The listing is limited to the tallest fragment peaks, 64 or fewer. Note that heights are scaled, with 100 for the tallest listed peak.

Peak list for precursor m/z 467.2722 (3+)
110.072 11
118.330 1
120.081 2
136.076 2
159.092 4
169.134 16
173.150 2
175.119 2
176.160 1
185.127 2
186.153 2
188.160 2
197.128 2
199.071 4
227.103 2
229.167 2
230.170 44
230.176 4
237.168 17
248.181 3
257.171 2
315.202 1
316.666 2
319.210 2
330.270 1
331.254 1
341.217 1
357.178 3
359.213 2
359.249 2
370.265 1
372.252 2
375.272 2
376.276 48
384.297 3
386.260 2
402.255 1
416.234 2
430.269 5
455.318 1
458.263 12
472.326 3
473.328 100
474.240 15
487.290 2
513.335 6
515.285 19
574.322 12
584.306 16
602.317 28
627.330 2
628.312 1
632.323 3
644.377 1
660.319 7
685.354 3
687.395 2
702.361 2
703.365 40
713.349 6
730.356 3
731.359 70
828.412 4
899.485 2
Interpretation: (tmt)-PMGSEPVPK(tmt) [near certain]
Modified residues: a TMT 6/10/11-plex tag on the N-terminus and a TMT 6/10/11-plex tag on K9 | Formula: C57[13C]8H108N12[15N]2O17S | Calculated mass: 1398.7947 Da | Precursor mass error: +0.1 ppm | Protein match: Electrogenic aspartate/glutamate antiporter SLC25A13, mitochondrial (SLC25A13, Q9UJS0) | Position in protein: 616-624 | Observed mass: 1398.795 Da
Labelled peaks:
m/z 473.328: y2
m/z 731.359: b5
m/z 376.276: y1
m/z 230.170: intact tag
m/z 703.365: a5
m/z 602.317: b4
m/z 515.285: b3
m/z 237.168: y2^2+
m/z 584.306: b4-H2O
m/z 169.134: int PV-CO
m/z 574.322: a4
m/z 458.263: b2
m/z 713.349: b5-H2O
m/z 430.269: a2
m/z 828.412: b6
m/z 197.128: int PV
m/z 487.290: a3
m/z 227.103: int EP
m/z 359.249: y1-NH3
m/z 455.318: y2-H2O

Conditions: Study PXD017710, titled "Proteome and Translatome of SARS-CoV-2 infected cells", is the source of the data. In terms of species, the sample is from Homo sapiens. The sample: run type: fraction series; material: cells; fraction: 4. Protein digestion was performed with trypsin. Spectra from Q Exactive HF, fragmentation method HCD.